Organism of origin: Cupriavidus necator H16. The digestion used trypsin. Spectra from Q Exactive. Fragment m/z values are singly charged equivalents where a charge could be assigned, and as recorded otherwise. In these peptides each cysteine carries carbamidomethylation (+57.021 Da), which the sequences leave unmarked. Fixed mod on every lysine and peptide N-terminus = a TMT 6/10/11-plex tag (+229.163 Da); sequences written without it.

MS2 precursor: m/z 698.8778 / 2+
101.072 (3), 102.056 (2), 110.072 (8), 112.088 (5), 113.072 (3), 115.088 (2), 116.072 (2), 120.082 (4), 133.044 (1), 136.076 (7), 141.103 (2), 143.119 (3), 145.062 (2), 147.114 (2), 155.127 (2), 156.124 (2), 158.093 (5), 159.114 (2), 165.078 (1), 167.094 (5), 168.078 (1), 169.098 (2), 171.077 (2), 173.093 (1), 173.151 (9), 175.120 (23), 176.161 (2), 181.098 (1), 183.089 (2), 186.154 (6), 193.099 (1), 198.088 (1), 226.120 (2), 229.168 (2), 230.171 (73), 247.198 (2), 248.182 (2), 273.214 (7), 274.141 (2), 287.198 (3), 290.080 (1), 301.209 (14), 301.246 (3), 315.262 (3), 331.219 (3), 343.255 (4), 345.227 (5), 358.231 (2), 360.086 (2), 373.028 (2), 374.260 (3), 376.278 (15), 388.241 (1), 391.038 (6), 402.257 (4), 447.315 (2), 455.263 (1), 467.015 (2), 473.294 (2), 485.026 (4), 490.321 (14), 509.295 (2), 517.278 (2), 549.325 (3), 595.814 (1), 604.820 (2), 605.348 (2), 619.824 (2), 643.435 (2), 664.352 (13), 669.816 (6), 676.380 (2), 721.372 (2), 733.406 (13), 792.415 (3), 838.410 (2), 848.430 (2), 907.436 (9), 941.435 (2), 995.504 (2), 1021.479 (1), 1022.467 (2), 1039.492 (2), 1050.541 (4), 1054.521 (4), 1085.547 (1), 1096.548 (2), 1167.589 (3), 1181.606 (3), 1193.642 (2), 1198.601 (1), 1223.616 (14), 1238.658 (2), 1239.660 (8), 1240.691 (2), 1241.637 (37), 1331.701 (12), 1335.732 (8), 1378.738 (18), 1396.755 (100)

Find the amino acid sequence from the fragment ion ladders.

Given a precursor m/z of 698.8778 and a charge of 2+, the neutral mass equals 1395.741 Da.

y-ion ladder, read starting at the C-terminus, from H2O plus a proton (19.018):
y1 376.278: +357.260 = K(+229.16)
y2 490.321: +114.043 = N
y3 605.348: +115.027 = D
y4 676.380: +71.032 = A
y5 733.406: +57.026 = G
y6 848.430: +115.024 = D
y7 995.504: +147.074 = F
y8 1096.548: +101.044 = T
Delta (MH+ - last y): 300.20 = A with the terminal +229.16

From a start of one proton (1.007), the b ions read from the N-terminal end:
b1 301.209: +300.202 = A with the terminal +229.16
b2 402.257: +101.048 = T
b3 549.325: +147.068 = F
b4 664.352: +115.027 = D
b5 721.372: +57.020 = G
b6 792.415: +71.043 = A
b7 907.436: +115.021 = D
b8 1021.479: +114.043 = N
Last b -> MH+ - H2O (whole peptide): 357.26 = K(+229.16)

For the matched peptide, ATFDGADNK, the calculated mass is 1395.740 Da.

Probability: 99%
Fragment matches:
m/z 376.278: y(1)
m/z 490.321: y(2)
m/z 605.348: y(3)
m/z 676.380: y(4)
m/z 733.406: y(5)
m/z 848.430: y(6)
m/z 995.504: y(7)
m/z 1096.548: y(8)
m/z 301.209: b(1)
m/z 402.257: b(2)
m/z 549.325: b(3)
m/z 664.352: b(4)
m/z 721.372: b(5)
m/z 792.415: b(6)
m/z 907.436: b(7)
m/z 1021.479: b(8)
m/z 473.294: y(2)-NH3
m/z 273.214: a(1)
m/z 374.260: a(2)
m/z 1396.755: precursor
m/z 120.082: imm. F
m/z 230.171: intact tag